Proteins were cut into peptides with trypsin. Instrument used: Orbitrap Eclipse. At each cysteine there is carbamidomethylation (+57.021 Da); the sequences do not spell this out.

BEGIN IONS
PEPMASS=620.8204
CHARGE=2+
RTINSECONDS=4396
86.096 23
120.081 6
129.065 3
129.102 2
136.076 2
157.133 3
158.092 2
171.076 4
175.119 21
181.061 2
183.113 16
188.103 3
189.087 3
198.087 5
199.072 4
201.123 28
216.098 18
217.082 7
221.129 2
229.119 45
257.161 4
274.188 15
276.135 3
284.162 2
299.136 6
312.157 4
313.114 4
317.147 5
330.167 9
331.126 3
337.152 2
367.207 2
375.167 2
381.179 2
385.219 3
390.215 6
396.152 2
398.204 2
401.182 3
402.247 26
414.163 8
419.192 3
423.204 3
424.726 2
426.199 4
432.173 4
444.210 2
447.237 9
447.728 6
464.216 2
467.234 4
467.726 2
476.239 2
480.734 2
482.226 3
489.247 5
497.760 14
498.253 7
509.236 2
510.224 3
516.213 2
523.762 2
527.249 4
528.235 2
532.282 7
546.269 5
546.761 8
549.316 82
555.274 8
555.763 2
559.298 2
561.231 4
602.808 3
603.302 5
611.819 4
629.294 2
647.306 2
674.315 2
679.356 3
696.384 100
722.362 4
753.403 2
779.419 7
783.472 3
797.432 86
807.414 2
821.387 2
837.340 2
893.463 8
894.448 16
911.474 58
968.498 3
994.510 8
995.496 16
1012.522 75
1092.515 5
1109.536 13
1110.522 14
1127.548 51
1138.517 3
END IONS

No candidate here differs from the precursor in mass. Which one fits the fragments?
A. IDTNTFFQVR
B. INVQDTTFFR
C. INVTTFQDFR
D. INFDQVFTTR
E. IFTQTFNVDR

The answer is IDTNTFFQVR, option A. Looking at matched b and y ions, we get 12 for A, 2 for B, 2 for C, 2 for D and 2 for E.

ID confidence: confident
Identified fragments: 696.384 [y5], 797.432 [y6], 549.316 [y4], 1012.522 [y8], 911.474 [y7], 1127.548 [y9], 229.119 [b2], 201.123 [a2], 402.247 [y3], 86.096 [imm. L/I], 175.119 [y1], 216.098 [int TN], 995.496 [y8-NH3], 894.448 [y7-NH3], 274.188 [y2], 497.760 [y8-H2O++], 1110.522 [y9-NH3], 1109.536 [y9-H2O], 447.237 [y7-H2O++], 330.167 [b3], 994.510 [y8-H2O], 555.274 [y9-H2O++], 893.463 [y7-H2O], 779.419 [y6-H2O], 498.253 [y8-NH3++], 217.082 [int DT], 447.728 [y7-NH3++], 120.081 [imm. F], 390.215 [y6-H2O++], 299.136 [int TNT-H2O], 317.147 [int TNT], 198.087 [int TN-H2O], 312.157 [b3-H2O], 432.173 [int DTNT], 527.249 [b5-H2O], 313.114 [int DTN-H2O], 611.819 [p-H2O++], 199.072 [int DT-H2O], 257.161 [y2-NH3], 426.199 [b4-H2O], 276.135 [int FQ], 331.126 [int DTN], 189.087 [int DT-CO], 188.103 [int TN-CO], 385.219 [y3-NH3], 679.356 [y5-NH3], 423.204 [int FFQ], 444.210 [b4], 555.763 [y9-NH3++], 158.092 [y1-NH3], 464.216 [int TNTF], 674.315 [b6-H2O], 821.387 [b7-H2O], 528.235 [b5-NH3]